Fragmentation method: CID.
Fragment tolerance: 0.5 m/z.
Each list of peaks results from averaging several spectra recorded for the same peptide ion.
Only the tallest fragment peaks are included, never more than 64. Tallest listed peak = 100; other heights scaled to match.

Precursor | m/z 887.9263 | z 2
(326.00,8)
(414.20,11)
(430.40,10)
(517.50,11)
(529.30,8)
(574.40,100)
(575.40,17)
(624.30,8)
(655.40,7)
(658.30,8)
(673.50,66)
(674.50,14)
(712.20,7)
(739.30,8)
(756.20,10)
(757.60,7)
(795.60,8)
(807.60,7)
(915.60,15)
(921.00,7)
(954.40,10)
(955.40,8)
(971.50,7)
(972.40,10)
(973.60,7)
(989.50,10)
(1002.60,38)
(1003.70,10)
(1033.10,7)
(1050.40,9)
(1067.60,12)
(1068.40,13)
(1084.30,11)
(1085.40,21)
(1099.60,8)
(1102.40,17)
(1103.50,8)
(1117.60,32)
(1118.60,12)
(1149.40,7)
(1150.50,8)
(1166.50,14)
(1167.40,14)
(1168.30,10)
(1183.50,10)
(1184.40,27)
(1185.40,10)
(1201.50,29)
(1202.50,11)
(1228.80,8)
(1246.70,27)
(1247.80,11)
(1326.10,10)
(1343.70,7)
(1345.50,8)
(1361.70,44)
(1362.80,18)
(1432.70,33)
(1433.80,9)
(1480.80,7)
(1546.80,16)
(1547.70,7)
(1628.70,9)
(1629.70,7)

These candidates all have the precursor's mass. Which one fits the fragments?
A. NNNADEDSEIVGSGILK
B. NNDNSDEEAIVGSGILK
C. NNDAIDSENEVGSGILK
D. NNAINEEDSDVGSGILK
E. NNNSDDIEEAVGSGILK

NNNADEDSEIVGSGILK, option A.

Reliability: 99%
Interpreted peaks: 430.40 (y4); 517.50 (y5); 574.40 (y6); 673.50 (y7); 915.60 (y9); 1002.60 (y10); 1117.60 (y11); 1246.70 (y12); 1361.70 (y13); 1432.70 (y14); 1546.80 (y15); 414.20 (b4); 529.30 (b5); 658.30 (b6); 989.50 (b9); 1102.40 (b10); 1201.50 (b11); 1345.50 (b13); 1628.70 (b16); 655.40 (y7-18); 1099.60 (y11-18); 1228.80 (y12-18); 1343.70 (y13-18); 326.00 (b3-17); 756.20 (b7-17); 971.50 (b9-18); 972.40 (b9-17); 1085.40 (b10-17); 1183.50 (b11-18); 1184.40 (b11-17); 575.40 (y6+i); 674.50 (y7+i); 973.60 (b9-17+i); 1003.70 (y10+i); 1103.50 (b10+i); 1118.60 (y11+i); 1185.40 (b11-17+i); 1202.50 (b11+i); 1247.80 (y12+i); 1362.80 (y13+i); 1433.80 (y14+i); 1547.70 (y15+i); 1629.70 (b16+i)